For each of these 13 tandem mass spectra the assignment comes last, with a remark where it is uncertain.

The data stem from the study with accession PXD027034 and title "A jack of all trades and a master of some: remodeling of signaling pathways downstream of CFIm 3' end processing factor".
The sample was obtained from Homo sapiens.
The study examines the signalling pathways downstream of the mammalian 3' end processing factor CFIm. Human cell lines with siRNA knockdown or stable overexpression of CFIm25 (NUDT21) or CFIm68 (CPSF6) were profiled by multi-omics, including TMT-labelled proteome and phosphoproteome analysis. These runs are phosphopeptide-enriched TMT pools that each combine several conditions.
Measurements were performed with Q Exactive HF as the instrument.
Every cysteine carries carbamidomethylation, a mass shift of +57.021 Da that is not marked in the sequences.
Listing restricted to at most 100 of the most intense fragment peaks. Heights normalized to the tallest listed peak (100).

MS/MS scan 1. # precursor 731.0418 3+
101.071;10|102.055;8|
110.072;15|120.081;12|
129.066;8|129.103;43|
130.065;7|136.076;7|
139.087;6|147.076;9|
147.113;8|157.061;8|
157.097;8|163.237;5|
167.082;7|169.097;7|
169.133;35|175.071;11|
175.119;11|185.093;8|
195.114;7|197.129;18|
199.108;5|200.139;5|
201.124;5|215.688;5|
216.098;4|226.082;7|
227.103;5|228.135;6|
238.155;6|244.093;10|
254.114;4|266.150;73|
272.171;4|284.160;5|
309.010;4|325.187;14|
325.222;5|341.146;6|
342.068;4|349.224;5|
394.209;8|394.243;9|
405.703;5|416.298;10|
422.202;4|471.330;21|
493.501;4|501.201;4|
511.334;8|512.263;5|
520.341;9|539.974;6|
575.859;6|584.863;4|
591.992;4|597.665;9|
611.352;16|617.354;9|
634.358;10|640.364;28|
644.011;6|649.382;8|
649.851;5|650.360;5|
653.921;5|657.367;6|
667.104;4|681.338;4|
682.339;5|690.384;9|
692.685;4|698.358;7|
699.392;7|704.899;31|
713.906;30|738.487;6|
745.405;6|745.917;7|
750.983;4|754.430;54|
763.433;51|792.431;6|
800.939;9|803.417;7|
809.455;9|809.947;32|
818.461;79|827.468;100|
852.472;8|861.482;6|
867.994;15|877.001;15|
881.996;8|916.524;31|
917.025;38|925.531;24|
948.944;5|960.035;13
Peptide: SSS[+79.9663]PVQVEEEPVRLASLRK (confidence 0.90) or SSSPVQVEEEPVRLAS[+79.9663]LRK (confidence 0.05)
Monoisotopic mass: 2190.1046 Da
Bonds covered: 11 of 18
From protein: Phosphatase and actin regulator 4 (PHACTR4, Q8IZ21)
Assigned peaks (best match): 101.071 Imm-Q | 102.055 Imm-E | 129.103 y1-H2O | 147.076 a2 | 147.113 y1 | 157.061 b2-H2O | 169.133 int. PV-CO | 175.071 b2 | 197.129 int. PV | 199.108 int. EP-CO | 200.139 y3-NH3 2+ | 201.124 int. SL | 227.103 int. EP | 228.135 int. VQ | 244.093 b3-H3PO4 | 325.187 int. PVQ | 341.146 b4-H3PO4 | 342.068 b3 | 416.298 y3 | 511.334 y9-H2O 2+ | 520.341 y9 2+ | 575.859 y10-H2O 2+ | 584.863 y10 2+ | 617.354 y16 3+ | 649.382 y11 2+ | 682.339 int. PVQVEE | 704.899 y12-H2O 2+ | 713.906 y12 2+ | 754.430 y13-H2O 2+ | 763.433 y13 2+ | 818.461 y14-H2O 2+ | 827.468 y14 2+ | 867.994 y15-H2O 2+ | 877.001 y15 2+ | 916.524 y16-H2O 2+ | 917.025 y16-H2O 2+ iso1 | 925.531 y16 2+ | 960.035 y17-H3PO4 2+

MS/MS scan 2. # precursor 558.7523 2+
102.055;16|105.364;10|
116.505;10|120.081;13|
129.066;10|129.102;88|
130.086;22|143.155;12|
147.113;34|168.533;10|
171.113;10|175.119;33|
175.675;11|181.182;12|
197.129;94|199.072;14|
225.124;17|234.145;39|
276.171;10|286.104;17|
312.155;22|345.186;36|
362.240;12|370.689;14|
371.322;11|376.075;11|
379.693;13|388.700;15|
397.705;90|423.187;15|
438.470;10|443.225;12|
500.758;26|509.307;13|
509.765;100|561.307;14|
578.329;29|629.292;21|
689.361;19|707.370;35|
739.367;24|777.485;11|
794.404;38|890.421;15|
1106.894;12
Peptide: KS[+79.9663]EKDTNSK (confidence 0.65) or KSEKDT[+79.9663]NSK (confidence 0.25)
From protein: Remodeling and spacing factor 1 (RSF1, Q96T23)
Assigned peaks (best match): 102.055 Imm-E | 129.102 y1-H2O | 130.086 y1-NH3 | 147.113 y1 | 225.124 y4 2+ | 234.145 y2 | 509.765 precursor-H3PO4 2+ | 890.421 y8-H3PO4

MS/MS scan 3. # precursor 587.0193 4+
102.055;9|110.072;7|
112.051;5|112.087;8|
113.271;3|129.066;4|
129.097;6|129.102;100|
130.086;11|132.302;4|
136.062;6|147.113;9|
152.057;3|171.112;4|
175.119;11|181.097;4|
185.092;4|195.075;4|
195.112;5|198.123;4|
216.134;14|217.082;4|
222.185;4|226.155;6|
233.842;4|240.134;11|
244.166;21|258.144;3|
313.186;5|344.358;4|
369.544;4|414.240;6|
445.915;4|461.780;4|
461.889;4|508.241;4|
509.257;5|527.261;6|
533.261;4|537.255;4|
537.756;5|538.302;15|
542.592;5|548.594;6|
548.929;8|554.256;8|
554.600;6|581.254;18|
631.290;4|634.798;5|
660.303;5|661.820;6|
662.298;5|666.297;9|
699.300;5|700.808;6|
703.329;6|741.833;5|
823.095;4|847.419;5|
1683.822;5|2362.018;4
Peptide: none found

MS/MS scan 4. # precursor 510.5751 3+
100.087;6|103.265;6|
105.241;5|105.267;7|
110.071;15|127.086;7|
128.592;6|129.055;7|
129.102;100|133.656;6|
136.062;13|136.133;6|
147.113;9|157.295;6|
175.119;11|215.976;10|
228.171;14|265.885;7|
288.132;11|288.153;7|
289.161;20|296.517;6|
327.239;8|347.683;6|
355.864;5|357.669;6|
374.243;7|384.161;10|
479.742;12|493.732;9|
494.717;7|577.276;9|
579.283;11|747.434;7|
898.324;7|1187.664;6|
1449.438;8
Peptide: unassigned

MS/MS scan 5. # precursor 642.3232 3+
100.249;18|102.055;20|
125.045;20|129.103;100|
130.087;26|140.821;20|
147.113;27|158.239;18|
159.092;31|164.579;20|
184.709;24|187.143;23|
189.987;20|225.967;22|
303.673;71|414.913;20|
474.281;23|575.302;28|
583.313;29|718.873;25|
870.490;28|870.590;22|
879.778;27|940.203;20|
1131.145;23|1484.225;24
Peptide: no confident match

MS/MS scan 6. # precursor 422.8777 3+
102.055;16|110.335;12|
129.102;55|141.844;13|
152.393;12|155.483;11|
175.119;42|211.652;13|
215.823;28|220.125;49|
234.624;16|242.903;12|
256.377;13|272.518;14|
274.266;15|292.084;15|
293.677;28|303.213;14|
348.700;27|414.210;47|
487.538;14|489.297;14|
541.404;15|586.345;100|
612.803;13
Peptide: no confident match

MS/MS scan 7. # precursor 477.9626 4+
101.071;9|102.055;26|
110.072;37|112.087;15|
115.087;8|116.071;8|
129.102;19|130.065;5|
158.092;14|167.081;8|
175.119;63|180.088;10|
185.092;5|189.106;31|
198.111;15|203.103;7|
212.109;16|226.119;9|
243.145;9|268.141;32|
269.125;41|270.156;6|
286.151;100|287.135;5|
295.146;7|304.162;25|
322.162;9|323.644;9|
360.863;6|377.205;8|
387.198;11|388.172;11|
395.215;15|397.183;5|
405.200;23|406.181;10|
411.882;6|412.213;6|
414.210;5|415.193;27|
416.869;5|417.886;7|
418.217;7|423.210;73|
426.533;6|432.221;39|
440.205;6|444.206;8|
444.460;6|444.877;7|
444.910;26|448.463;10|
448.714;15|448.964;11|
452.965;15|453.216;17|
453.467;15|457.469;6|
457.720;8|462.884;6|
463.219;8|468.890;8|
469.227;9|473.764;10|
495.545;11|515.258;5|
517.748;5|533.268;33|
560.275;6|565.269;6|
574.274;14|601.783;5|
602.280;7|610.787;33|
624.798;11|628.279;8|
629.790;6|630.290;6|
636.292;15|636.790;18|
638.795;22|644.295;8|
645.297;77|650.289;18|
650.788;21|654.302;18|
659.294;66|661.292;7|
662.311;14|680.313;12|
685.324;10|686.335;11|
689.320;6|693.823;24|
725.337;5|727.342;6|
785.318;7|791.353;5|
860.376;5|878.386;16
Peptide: no confident match

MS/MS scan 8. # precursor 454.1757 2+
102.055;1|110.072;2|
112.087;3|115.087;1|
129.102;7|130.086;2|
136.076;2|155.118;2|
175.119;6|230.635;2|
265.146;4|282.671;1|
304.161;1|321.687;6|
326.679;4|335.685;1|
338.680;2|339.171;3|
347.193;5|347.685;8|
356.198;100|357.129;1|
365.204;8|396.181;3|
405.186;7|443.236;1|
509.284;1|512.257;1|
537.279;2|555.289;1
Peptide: unassigned

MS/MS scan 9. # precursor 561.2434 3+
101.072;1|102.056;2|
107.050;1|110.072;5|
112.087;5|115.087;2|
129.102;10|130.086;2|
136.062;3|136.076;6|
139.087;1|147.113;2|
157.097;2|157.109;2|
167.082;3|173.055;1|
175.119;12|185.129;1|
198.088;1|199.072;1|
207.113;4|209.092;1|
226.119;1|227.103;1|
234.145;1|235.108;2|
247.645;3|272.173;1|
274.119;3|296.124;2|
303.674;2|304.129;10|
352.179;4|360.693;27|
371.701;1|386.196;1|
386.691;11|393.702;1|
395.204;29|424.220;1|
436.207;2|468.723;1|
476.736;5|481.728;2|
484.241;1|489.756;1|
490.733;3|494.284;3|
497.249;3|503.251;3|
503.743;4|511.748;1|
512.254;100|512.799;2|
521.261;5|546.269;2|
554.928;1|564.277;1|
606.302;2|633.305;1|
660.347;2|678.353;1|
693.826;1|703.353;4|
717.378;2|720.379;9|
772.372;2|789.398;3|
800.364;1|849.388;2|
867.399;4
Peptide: no reliable match

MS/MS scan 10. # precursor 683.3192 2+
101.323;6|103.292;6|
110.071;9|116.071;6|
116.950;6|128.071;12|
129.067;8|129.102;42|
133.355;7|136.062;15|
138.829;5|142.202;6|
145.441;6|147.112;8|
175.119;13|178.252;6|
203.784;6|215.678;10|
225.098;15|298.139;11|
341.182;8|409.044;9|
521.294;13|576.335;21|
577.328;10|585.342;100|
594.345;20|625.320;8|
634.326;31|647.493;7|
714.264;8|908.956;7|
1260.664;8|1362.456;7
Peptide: unknown

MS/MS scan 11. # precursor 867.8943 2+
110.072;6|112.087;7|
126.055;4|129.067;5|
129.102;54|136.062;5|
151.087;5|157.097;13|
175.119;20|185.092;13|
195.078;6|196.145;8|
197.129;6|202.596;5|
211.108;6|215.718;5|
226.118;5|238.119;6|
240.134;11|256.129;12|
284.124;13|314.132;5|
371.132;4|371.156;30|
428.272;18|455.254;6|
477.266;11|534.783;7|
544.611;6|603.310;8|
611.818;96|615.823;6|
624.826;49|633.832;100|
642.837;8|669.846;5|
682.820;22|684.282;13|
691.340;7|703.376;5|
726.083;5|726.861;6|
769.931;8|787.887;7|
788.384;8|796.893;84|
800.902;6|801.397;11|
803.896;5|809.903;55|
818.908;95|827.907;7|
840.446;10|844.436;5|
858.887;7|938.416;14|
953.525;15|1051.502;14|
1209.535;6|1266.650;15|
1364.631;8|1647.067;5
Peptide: unknown

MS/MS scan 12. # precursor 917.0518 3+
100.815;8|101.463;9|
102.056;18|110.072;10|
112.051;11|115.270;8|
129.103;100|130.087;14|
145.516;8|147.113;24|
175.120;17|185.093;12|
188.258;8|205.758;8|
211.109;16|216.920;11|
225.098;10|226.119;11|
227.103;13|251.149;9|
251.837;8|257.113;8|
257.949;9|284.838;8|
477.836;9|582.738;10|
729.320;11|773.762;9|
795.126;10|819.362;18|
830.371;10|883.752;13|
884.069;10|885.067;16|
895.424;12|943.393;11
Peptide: unassigned

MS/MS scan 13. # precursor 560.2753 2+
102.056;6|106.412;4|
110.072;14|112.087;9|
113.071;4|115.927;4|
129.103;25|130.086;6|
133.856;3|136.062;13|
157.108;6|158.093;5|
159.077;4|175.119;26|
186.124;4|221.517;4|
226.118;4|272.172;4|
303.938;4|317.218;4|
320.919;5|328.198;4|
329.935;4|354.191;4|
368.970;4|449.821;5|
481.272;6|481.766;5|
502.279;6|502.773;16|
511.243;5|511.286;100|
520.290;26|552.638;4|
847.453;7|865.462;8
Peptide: no peptide assigned